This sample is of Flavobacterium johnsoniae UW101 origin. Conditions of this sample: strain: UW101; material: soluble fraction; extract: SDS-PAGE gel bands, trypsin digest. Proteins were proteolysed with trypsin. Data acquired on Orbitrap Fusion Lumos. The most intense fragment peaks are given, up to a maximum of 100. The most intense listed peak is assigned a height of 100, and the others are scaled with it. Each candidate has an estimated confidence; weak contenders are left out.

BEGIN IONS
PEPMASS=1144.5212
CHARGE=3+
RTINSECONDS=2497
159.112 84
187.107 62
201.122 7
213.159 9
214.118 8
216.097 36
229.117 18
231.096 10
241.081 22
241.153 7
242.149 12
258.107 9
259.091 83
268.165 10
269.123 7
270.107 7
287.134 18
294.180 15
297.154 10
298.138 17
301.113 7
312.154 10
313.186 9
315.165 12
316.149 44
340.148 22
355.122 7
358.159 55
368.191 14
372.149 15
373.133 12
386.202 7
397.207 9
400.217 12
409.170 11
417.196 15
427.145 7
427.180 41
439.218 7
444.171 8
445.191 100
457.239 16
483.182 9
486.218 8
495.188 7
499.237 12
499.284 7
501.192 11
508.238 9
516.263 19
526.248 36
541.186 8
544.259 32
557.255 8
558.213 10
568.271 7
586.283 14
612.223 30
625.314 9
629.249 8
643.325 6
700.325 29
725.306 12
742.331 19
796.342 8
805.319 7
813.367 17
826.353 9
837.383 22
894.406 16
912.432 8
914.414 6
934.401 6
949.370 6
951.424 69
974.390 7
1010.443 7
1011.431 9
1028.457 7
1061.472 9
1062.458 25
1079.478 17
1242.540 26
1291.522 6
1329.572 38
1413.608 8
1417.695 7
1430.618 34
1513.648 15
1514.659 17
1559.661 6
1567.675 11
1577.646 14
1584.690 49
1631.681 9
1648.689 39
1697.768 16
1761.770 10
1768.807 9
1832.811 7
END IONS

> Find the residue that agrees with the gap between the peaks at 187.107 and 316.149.
Gap: 129.042 | Match: glutamate (E) | Residue mass: 129.043

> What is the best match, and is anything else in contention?
SVEEVVNTAIQEDANAIAM[Oxidation]TSYQGGHNEYFK (0.99)

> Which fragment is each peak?
294.180 (y2) | 457.239 (y3) | 586.283 (y4) | 700.325 (y5) | 837.383 (y6) | 894.406 (y7) | 951.424 (y8) | 1079.478 (y9) | 1242.540 (y10) | 1329.572 (y11) | 1430.618 (y12) | 1577.646 (y13) | 1648.689 (y14) | 1761.770 (y15) | 1832.811 (y16) | 187.107 (b2) | 316.149 (b3) | 445.191 (b4) | 544.259 (b5) | 643.325 (b6) | 568.271 (y4-H2O) | 934.401 (y8-NH3) | 1061.472 (y9-H2O) | 1062.458 (y9-NH3) | 1413.608 (y12-NH3) | 1513.648 (y13-CH4SO) | 1559.661 (y13-H2O) | 1584.690 (y14-CH4SO) | 1631.681 (y14-NH3) | 1697.768 (y15-CH4SO) | 1768.807 (y16-CH4SO) | 298.138 (b3-H2O) | 427.180 (b4-H2O) | 526.248 (b5-H2O) | 625.314 (b6-H2O) | 912.432 (b9-NH3) | 159.112 (a2) | 417.196 (a4) | 516.263 (a5) | 201.122 (int VE-CO) | 214.118 (int VN) | 216.097 (int NT) | 229.117 (int VE) | 231.096 (int EE-CO) | 241.081 (int EE-H2O) | 242.149 (int IQ) | 258.107 (int QE) | 259.091 (int EE) | 269.123 (int NTA-H2O) | 287.134 (int NTA) | 297.154 (int VNT-H2O) | 301.113 (int DAN) | 313.186 (int VVN) | 315.165 (int VNT) | 340.148 (int VEE-H2O) | 355.122 (int QED-H2O) | 358.159 (int VEE) | 372.149 (int DANA) | 373.133 (int QED) | 386.202 (int VNTA) | 400.217 (int NTAI) | 444.171 (int QEDA) | 486.218 (int IQED) | 1514.659 (y13-CH4SO isotope)

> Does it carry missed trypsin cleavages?
Zero missed sites.

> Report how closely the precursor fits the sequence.
The mass error is -6.0 ppm, as the calculated m/z is 1144.5281.